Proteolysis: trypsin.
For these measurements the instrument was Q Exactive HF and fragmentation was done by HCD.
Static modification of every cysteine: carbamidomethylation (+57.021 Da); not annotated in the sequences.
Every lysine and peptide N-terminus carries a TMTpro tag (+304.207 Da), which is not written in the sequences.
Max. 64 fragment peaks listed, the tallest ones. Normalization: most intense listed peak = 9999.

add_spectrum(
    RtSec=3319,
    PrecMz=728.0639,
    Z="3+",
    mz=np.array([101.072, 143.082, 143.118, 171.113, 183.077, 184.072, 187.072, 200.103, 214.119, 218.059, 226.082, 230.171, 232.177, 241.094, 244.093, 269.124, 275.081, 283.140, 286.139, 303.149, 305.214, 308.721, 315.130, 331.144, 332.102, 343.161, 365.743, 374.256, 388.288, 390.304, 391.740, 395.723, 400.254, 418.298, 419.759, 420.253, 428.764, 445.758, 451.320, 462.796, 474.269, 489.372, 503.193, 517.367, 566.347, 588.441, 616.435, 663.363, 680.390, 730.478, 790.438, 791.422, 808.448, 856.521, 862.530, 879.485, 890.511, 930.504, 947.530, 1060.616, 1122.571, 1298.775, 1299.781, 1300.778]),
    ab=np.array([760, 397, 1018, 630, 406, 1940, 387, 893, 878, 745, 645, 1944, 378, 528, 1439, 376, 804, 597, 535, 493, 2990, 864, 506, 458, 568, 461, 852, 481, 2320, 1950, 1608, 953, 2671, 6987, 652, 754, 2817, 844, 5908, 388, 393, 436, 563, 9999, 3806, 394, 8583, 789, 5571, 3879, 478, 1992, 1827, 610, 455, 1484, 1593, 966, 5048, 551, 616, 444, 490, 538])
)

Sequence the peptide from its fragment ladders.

The precursor appears at m/z 728.0639 with charge 3+; its neutral mass is 2181.170 Da.

From the C-terminus, the y series, with water plus one proton (19.018) as its origin:
y1 451.320: +432.302 = K(+304.21)
y2 566.347: +115.027 = D
y3 680.390: +114.043 = N
y4 808.448: +128.058 = Q
y5 879.485: +71.037 = A
y(n) 1122.571: +243.086 = possibly D + Q, or E + N, or G + W (order not shown)
Going from the last y ion to the whole peptide (MH+): 1059.61 = residues left unassigned

b ladder (N-terminus first), start = proton (1.007):
b1 418.298: +417.291 = L/I with the terminal +304.21
b2 517.367: +99.069 = V
b3 616.435: +99.068 = V
b4 730.478: +114.043 = N
b5 890.511: +160.033 = C(+57.02)
b6 947.530: +57.019 = G
b7 1060.616: +113.086 = L/I

Reading, N- to C-terminus: LVVNCGL[243.086 Da]AQNDK (unresolved stretches are given as masses). Mass does not tell L from I, so L stands for either.

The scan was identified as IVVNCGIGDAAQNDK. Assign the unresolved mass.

243.086 Da is GDA, whose residues add up to 243.086.
Total: 2181.171 Da calculated, 2181.170 Da from the precursor.

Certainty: 0.99
Ions assigned: 101.072 [imm. Q], 143.082 [int. AA], 143.118 [int. GI-CO], 171.113 [int. GI], 187.072 [int. DA], 200.103 [int. AQ], 214.119 [int. VN], 218.059 [int. CG], 244.093 [int. GDA], 275.081 [int. NC], 286.139 [int. IGD], 305.214 [intact tag], 315.130 [int. GDAA], 331.144 [int. CGI], 332.102 [int. NCG], 343.161 [int. GIGD], 390.304 [a1], 395.723 [y4-H2O 2+], 418.298 [b1], 451.320 [y1], 489.372 [a2], 517.367 [b2], 566.347 [y2], 588.441 [a3], 616.435 [b3], 663.363 [y3-NH3], 680.390 [y3], 730.478 [b4], 790.438 [y4-H2O], 791.422 [y4-NH3], 808.448 [y4], 879.485 [y5], 890.511 [b5], 930.504 [b6-NH3], 947.530 [b6], 1060.616 [b7], 1122.571 [y8]